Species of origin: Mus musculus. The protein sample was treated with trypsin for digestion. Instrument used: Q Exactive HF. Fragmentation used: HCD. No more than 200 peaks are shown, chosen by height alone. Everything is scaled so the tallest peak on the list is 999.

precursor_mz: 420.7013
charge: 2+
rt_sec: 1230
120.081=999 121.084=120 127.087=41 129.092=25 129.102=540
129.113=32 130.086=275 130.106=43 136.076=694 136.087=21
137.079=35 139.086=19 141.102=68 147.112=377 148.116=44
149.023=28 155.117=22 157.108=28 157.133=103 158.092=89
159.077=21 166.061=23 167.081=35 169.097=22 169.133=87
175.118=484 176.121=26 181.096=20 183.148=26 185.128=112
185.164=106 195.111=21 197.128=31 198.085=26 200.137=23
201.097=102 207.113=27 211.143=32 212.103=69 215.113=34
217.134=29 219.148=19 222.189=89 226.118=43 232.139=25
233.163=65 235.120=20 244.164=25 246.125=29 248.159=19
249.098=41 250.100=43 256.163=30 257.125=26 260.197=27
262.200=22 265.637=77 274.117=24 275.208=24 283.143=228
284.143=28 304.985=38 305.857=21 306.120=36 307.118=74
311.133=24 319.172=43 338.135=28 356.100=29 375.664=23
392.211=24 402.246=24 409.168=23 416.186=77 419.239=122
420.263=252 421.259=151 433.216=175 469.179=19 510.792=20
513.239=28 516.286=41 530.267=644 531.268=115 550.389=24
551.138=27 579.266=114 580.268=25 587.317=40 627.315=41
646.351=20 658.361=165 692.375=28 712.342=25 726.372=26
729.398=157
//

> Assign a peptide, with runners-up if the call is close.
FYPNSGR [0.98]

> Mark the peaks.
- 120.081: imm. F
- 136.076: imm. Y
- 530.267: y5
- 175.118: y1
- 283.143: a2
- 433.216: y4
- 121.084: imm. F M+1
- 531.268: y5 M+1
- 158.092: y1-NH3
- 265.637: y5++
- 416.186: y4-NH3
- 212.103: internal PN
- 319.172: y3
- 137.079: imm. Y M+1
- 215.113: y2-NH3
- 129.113: imm. R
- 157.108: y1-H2O
- 284.143: a2 M+1
- 513.239: y5-NH3
- 257.125: y5-NH3++
- 176.121: y1 M+1
- 232.139: y2

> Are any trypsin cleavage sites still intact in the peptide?
Count: 0.

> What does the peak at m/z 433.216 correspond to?
For m/z 433.216, the assignment is y4: the last 4 residues (NSGR), charge 1+.

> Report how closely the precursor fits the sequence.
Theory gives m/z 420.7036; the error is then -5.4 ppm.